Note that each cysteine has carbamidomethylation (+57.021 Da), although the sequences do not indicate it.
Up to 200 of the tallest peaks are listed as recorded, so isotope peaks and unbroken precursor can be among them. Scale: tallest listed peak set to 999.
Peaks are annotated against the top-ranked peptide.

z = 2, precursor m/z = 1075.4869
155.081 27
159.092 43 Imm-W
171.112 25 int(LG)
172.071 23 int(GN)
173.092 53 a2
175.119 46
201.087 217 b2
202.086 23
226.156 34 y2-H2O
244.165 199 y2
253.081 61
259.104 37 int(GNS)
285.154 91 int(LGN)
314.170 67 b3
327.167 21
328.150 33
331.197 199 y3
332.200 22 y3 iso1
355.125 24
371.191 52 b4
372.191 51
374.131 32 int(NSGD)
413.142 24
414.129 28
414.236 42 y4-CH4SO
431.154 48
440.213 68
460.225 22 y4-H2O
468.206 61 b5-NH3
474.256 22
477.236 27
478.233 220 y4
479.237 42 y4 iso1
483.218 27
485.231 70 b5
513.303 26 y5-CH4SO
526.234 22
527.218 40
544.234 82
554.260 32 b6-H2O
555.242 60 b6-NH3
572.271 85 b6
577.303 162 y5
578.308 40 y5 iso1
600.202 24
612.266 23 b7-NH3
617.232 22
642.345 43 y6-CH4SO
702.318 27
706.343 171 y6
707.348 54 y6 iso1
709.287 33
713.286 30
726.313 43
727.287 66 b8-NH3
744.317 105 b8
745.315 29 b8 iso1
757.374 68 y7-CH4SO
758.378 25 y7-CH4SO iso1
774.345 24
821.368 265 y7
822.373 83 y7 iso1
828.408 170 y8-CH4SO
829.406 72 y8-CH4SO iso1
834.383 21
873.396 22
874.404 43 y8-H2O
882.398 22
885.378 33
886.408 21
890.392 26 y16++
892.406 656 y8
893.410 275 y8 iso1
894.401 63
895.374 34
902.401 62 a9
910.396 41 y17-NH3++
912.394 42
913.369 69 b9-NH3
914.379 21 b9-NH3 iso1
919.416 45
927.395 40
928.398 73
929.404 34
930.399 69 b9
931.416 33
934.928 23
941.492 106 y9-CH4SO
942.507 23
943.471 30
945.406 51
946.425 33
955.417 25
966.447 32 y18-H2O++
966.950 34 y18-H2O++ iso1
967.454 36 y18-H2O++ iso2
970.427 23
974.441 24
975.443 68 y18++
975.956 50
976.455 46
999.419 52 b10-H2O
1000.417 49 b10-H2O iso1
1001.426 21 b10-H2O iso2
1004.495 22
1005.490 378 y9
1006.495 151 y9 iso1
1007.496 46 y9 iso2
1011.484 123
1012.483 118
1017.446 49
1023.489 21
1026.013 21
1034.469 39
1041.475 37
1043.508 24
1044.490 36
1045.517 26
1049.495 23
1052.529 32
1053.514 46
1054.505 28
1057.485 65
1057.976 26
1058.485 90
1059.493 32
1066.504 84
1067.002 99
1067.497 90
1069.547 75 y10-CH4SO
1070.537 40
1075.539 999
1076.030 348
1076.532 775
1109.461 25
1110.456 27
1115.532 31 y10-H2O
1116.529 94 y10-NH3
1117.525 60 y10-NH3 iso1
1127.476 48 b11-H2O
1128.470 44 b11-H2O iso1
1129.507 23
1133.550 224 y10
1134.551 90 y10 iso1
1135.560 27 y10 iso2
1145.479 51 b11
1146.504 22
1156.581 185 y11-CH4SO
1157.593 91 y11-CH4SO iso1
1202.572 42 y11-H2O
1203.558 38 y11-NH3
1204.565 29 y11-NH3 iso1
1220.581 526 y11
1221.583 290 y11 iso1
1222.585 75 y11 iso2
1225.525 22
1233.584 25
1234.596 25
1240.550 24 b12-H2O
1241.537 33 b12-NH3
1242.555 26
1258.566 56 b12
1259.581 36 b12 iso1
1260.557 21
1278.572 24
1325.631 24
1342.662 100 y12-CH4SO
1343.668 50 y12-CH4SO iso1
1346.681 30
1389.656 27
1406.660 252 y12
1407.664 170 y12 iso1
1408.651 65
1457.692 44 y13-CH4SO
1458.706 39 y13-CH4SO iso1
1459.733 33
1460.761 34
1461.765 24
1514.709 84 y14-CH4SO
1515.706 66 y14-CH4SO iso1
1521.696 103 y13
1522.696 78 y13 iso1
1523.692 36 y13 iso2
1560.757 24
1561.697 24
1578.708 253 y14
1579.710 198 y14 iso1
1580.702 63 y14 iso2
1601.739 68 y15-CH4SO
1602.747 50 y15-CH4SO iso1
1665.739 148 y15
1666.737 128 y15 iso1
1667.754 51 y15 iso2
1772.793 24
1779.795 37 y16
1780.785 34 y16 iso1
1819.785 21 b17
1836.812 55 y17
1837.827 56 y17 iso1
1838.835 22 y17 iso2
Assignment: AELGNSGDWSQIADEVM[Oxidation]SPK
Estimated confidence: firm
PTMs: oxidation on M17
Monoisotopic mass: 2148.9634 Da
Error: -1.9 ppm
Source protein: Villin-1 (Vil1, Q62468)
Protein's organism: Mus musculus

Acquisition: This one is from Mus musculus. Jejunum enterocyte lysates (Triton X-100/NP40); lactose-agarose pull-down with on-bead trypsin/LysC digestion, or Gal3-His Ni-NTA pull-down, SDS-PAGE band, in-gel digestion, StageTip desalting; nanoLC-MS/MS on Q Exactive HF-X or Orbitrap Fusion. The sample: strain: C57BL/6; material: jejunum enterocytes. Enzyme: trypsin. Precursor fragmentation: HCD.